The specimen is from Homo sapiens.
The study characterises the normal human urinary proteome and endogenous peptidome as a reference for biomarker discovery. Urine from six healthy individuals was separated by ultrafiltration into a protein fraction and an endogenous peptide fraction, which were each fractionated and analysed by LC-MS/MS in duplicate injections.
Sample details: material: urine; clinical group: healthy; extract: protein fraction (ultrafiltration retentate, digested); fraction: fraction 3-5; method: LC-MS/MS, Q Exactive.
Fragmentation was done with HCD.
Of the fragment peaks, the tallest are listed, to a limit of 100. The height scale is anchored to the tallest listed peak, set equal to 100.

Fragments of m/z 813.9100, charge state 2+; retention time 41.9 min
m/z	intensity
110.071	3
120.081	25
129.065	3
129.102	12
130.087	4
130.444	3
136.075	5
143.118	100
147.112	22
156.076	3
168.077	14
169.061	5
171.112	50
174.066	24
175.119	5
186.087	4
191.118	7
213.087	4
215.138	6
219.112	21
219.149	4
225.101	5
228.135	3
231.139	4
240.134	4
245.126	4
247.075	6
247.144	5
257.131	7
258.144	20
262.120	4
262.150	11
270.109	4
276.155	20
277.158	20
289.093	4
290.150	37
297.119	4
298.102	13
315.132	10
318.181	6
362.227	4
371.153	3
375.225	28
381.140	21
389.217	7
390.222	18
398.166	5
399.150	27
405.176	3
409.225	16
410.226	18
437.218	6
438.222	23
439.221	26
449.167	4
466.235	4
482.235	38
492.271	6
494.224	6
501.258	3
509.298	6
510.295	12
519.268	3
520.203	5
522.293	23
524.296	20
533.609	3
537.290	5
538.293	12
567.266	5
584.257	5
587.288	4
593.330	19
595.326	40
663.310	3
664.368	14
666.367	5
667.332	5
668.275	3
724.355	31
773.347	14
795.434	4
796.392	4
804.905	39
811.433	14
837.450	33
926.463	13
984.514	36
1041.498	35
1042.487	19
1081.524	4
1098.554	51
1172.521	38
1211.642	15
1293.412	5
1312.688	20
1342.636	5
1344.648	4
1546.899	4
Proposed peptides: {"[Carbamyl]-LKAVMDDFAAFVEK": 0.95, "LK[Carbamyl]AVMDDFAAFVEK": 0.05}
Elemental formula: C74H115N17O22S; Calculated mass: 1625.8123 Da; Precursor error: -4.2 ppm; Share of listed intensity explained: 32%; Bonds covered: 11 of 13; Organism: Homo sapiens; Precursor neutral mass: 1625.805 Da; Order taken from the database: L1-K2, A3-V4
Ion assignments for the first candidate: 120.08 imm F; 129.10 a(1); 130.09 y(1)-NH3; 147.11 y(1); 258.14 y(2)-H2O; 276.16 y(2); 290.15 internal-FAA; 318.18 internal-AFV; 375.23 y(3); 389.22 internal-AAFV; 405.18 internal-DFAA; 437.22 internal-FAAF; 449.17 internal-DDFA; 482.24 b(8)++; 522.29 y(4); 593.33 y(5); 663.31 y(12)-NH3++; 664.37 y(6); 667.33 b(12)-H2O++; 804.91 parent-H2O++; 811.43 y(7); 926.46 y(8); 1041.50 y(9); 1172.52 y(10); 1342.64 y(12)
Apparently also in the isolation window: QGETLNFLEIGYSR, charge 2, m/z 813.91; its peaks: 175.12 y(1); 186.09 b(2); 262.15 y(2); 315.13 b(3); 837.45 y(7); 984.51 y(8); 1098.55 y(9); 1211.64 y(10); 1312.69 y(11)